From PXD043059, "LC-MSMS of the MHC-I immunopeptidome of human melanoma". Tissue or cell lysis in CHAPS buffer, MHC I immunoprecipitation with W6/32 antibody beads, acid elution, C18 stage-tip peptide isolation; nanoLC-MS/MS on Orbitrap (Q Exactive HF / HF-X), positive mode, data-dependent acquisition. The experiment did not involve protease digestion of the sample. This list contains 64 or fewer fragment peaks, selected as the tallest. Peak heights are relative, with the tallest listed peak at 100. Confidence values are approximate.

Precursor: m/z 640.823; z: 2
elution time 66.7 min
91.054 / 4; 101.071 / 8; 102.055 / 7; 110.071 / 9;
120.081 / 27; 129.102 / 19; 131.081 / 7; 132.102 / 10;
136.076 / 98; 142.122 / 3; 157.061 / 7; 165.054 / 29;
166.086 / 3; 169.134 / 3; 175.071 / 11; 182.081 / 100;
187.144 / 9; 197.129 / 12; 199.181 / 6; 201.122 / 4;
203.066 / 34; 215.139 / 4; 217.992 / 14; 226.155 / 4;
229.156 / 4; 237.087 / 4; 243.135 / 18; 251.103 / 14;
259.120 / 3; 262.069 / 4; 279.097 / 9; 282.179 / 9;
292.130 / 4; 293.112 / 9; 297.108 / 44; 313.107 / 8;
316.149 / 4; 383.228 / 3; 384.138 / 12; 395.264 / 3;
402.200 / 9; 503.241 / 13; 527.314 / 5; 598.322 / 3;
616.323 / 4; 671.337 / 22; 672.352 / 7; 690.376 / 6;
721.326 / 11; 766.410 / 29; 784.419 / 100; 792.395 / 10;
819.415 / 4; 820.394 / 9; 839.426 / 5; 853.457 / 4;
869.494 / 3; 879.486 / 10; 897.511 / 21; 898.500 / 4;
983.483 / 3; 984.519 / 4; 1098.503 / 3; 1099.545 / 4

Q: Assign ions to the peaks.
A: 182.08 is y1, 297.11 is y2, 384.14 is y3, 402.20 is b4, 503.24 is b5, 671.34 is b7, 784.42 is b8, 897.51 is b9, 984.52 is b10, 1099.55 is b11, 279.10 is y2-H2O, 766.41 is b8-H2O, 879.49 is b9-H2O, 131.08 is a2, 175.07 is internal SD-CO, 201.12 is internal IS, 203.07 is internal SD, 282.18 is internal PAL, 316.15 is internal ISD, 383.23 is internal TPAL, 395.26 is internal PALI, 136.08 is imm Y

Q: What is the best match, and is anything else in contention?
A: GTDKTPALISDY, 99%

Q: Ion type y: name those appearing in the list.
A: y1, y2 and y3.

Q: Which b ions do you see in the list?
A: b4, b5, b7, b8, b9, b10 and b11.